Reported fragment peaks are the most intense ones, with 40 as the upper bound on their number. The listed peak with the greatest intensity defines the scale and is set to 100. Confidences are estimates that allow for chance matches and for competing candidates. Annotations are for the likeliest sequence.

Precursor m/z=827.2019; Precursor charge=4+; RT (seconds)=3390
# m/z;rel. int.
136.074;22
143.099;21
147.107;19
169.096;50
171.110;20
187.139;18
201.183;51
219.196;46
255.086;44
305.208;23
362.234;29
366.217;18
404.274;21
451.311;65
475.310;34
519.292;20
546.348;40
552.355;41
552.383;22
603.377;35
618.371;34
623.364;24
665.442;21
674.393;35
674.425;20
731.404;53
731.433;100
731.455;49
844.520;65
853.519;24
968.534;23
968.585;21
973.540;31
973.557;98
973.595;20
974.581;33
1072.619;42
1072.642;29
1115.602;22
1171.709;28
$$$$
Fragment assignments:
* 136.07 = Y immonium
* 169.10 = PA internal
* 171.11 = GL internal
* 362.23 = b1+
* 451.31 = y1+
* 475.31 = b2+
* 546.35 = b3+
* 552.36 = y2+
* 603.38 = b4+
* 665.44 = y3+
* 674.43 = b5+
* 731.43 = b6+
* 844.52 = b7+
* 853.52 = y5+
* 973.56 = b8+
* 1072.64 = b9+
* 1171.71 = b10+
Peptide: (+304.21)-GLAGAGLEVVQYGLASTPAMFN(+0.98)STLTK(+304.21)
Reliability: moderate, 70%
Next best: (+304.21)-GLAGAGLEVVQYGLASTPAMFNSTLTK(+304.21) with an M+1 precursor, very low, 15%; (+304.21)-GLAGAGLEVVQ(+0.98)YGLASTPAMFNSTLTK(+304.21), very low, 5%

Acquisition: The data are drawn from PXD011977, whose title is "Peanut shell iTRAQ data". Species: Arachis hypogaea. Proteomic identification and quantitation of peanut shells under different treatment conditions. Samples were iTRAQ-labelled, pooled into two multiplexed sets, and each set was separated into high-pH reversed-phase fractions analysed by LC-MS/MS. Experimental condition: run type: fraction series; material: shell; extract: high-pH reversed-phase peptide fraction; itraq channels: mixed treatment conditions. Protease used: trypsin. Acquisition instrument: TripleTOF 5600.